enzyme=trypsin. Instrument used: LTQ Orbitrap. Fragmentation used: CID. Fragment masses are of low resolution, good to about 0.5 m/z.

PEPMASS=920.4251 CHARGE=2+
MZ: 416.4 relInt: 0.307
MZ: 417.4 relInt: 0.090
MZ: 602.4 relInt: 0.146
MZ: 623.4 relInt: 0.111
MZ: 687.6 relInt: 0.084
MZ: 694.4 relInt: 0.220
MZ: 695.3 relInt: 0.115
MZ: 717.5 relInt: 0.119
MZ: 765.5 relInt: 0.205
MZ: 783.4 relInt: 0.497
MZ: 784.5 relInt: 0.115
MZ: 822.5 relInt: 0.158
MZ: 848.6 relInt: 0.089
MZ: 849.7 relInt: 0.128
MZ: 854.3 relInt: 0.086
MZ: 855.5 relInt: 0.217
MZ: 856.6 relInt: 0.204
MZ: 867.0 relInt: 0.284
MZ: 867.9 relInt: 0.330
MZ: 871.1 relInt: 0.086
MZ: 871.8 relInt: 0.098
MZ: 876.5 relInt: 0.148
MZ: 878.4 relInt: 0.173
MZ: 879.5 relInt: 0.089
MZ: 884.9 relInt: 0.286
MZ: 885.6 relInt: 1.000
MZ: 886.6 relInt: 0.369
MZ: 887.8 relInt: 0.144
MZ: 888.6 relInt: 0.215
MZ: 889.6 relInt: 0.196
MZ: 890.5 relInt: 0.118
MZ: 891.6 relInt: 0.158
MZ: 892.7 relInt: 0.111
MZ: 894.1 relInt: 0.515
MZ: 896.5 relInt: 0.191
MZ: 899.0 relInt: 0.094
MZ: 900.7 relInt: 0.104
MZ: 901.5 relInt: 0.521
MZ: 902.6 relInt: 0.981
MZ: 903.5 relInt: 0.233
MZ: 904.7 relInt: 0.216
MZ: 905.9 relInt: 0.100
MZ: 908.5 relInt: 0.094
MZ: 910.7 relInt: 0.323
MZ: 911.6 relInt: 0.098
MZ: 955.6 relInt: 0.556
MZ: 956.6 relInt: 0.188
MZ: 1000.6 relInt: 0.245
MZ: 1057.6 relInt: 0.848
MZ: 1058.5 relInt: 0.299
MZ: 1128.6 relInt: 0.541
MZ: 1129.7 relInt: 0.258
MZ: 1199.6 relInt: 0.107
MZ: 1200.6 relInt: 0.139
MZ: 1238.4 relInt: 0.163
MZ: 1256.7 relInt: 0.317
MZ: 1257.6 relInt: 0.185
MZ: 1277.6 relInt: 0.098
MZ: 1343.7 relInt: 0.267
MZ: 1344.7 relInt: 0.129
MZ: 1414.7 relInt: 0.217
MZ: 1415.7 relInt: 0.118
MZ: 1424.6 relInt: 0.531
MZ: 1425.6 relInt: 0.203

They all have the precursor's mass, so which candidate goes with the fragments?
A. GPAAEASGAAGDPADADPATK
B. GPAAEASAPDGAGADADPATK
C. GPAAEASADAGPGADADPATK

The answer is A, GPAAEASGAAGDPADADPATK.

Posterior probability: 99%
Fragment assignments: 416.4: y4, 602.4: y6, 717.5: y7, 885.6: y9, 1000.6: y10, 1057.6: y11, 1128.6: y12, 1199.6: y13, 1256.7: y14, 1343.7: y15, 1414.7: y16, 783.4: b10, 955.6: b12, 1424.6: b17, 623.4: b8-H2O, 694.4: b9-H2O, 765.5: b10-H2O, 822.5: b11-H2O, 417.4: y4 isotope, 695.3: b9-H2O isotope, 784.5: b10 isotope, 886.6: y9 isotope, 956.6: b12 isotope, 1058.5: y11 isotope, 1129.7: y12 isotope, 1257.6: y14 isotope, 1344.7: y15 isotope, 1415.7: y16 isotope, 1425.6: b17 isotope